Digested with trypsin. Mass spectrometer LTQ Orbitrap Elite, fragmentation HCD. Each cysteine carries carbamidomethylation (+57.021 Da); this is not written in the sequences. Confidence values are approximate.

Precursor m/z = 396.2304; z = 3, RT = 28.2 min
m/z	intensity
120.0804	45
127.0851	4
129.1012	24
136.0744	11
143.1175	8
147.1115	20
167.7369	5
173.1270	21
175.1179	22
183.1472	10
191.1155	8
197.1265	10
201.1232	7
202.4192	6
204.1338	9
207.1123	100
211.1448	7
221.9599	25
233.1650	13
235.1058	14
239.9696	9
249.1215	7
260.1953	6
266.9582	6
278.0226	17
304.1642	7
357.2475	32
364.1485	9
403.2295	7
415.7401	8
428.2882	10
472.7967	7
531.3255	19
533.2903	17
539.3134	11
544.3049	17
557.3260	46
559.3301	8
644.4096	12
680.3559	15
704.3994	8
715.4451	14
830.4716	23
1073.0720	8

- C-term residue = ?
  R = arginine.

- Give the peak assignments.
  129.10 -> a2, 830.47 -> y7, 175.12 -> y1, 531.33 -> y4, 544.30 -> y10^2, 715.45 -> y6, 644.41 -> y5, 415.74 -> y7^2, 403.23 -> y3, 304.16 -> y2

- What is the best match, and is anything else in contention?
  VGSIDAIKVER, 99%

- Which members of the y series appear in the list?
  y1, y2, y3, y4, y5, y6, y7 and y10.

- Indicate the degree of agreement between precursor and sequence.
  Theory gives m/z 396.2312; the error is then -2.0 ppm.

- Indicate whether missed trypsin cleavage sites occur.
  Uncut after K8; total 1.